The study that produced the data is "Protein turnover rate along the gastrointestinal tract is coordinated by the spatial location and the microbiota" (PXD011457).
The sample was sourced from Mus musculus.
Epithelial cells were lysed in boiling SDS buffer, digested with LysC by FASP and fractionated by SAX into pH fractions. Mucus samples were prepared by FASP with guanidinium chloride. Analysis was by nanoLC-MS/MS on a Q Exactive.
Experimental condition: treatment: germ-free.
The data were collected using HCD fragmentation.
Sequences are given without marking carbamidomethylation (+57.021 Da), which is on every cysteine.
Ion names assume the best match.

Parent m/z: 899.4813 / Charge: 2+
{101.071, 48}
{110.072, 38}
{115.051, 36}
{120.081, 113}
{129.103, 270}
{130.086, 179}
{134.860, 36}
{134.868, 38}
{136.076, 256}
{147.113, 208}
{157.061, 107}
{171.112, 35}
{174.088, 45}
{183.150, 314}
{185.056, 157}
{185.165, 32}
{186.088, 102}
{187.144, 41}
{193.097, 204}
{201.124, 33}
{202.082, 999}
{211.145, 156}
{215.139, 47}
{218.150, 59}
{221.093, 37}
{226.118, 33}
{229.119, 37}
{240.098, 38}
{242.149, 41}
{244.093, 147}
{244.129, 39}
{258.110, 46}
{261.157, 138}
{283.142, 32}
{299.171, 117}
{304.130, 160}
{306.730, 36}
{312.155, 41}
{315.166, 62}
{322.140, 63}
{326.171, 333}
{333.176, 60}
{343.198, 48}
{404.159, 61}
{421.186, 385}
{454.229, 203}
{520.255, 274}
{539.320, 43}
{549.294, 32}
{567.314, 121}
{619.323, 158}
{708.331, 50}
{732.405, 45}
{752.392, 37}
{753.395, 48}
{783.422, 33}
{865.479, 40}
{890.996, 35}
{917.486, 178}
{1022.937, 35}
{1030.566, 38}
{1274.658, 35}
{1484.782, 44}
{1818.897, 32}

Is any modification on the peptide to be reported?
Modifications to report: none.

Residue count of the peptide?
The peptide is 16 residues long.

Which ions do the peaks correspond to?
147.113 [y1]; 261.157 [y2]; 421.186 [y3]; 520.255 [y4]; 619.323 [y5]; 732.405 [y6]; 917.486 [y8]; 1030.566 [y9]; 202.082 [b2]; 315.166 [b3]; 129.103 [y1-H2O]; 130.086 [y1-NH3]; 244.129 [y2-NH3]; 404.159 [y3-NH3]; 185.056 [b2-NH3]; 174.088 [a2]; 171.112 [int. LG]; 183.150 [int. IP-CO]; 186.088 [int. GQ]; 201.124 [int. LD-CO]; 211.145 [int. IP]; 229.119 [int. LD]; 242.149 [int. QL]; 244.093 [int. DQ]; 299.171 [int. QLG]; 326.171 [int. PLD]; 454.229 [int. PLDQ]; 567.314 [int. PLDQL]; 101.071 [imm Q]

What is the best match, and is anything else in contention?
- SNIPLDQLGQIVVCNK	confident

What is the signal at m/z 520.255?
The ion observed at m/z 520.255 is y4. It represents the last 4 residues (VCNK), charge 1+.